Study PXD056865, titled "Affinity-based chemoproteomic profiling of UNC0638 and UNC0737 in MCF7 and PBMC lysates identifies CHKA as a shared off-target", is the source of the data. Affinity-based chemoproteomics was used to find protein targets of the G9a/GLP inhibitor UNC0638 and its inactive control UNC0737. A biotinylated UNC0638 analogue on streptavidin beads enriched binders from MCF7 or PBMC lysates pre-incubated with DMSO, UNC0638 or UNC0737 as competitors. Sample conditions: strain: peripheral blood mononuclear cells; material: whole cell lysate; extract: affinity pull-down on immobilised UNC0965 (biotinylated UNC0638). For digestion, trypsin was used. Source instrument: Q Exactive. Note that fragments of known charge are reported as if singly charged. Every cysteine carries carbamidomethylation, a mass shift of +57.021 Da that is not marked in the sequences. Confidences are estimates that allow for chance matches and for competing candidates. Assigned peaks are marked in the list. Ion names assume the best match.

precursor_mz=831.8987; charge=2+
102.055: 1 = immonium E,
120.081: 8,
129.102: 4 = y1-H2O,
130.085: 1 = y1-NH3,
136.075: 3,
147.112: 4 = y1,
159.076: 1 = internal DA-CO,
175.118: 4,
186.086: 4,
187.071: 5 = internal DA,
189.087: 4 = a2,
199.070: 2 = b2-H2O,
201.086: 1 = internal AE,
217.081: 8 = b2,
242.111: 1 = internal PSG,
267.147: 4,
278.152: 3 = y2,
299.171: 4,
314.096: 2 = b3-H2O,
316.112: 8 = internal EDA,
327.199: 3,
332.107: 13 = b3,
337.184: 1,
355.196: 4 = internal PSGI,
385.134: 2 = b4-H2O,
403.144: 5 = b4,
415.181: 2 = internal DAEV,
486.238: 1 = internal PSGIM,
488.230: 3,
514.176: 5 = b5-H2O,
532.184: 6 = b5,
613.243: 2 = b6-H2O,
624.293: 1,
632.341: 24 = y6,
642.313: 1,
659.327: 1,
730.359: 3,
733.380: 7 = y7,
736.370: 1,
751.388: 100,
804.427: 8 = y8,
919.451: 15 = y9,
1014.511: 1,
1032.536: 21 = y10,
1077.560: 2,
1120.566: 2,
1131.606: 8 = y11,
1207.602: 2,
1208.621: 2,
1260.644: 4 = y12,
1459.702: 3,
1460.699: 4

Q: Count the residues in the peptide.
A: Its length is 16 residues.

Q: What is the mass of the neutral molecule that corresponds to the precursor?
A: 1661.783 Da, calculated as (m/z − 1.00728) × 2.

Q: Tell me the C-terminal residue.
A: Lysine, symbol K.

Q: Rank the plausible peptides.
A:
  SEDAEVLDATPSGIMK | firm, 99%

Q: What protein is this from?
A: WD repeat-containing protein 44 (WDR44, Q5JSH3), residues 871 to 886.

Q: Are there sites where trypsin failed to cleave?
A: There are none.

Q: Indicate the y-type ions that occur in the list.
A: y1, y2, y6, y7, y8, y9, y10, y11 and y12.

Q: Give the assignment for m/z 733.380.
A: m/z 733.380 corresponds to y7, i.e. the last 7 residues (TPSGIMK), charge 1+.